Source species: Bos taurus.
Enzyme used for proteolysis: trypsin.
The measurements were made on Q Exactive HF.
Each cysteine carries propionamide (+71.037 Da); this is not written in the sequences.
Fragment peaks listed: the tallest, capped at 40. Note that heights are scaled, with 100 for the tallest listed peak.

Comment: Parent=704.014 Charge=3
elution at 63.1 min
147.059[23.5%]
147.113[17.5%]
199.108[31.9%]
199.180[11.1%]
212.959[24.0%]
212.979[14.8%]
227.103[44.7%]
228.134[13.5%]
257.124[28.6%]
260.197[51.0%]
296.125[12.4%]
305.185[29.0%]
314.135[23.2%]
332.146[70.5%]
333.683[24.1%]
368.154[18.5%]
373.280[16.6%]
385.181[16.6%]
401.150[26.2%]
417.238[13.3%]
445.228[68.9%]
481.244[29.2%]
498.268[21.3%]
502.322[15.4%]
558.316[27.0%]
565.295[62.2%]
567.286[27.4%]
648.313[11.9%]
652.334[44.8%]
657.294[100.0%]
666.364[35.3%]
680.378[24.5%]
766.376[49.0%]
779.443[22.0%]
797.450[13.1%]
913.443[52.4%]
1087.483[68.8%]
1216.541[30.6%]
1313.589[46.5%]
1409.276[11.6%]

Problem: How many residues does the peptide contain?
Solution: Residue count: 19.

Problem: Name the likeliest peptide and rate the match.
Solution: QGAQIVSLPECFNSPYGTK
Estimated confidence: almost certain

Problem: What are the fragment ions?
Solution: 147.113 = y1 | 199.108 = PE-28 internal | 227.103 = PE internal | 257.124 = b3 | 305.185 = y3 | 368.154 = b4-17 | 385.181 = b4 | 401.150 = PEC internal | 481.244 = b5-17 | 498.268 = b5 | 565.295 = y5 | 652.334 = y6 | 657.294 = y11^2+ | 666.364 = b7-18 | 766.376 = y7 | 779.443 = b8-18 | 797.450 = b8 | 913.443 = y8 | 1087.483 = y9 | 1216.541 = y10 | 1313.589 = y11

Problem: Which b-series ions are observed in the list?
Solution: b3, b4, b5 and b8.

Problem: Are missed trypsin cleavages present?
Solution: It has none.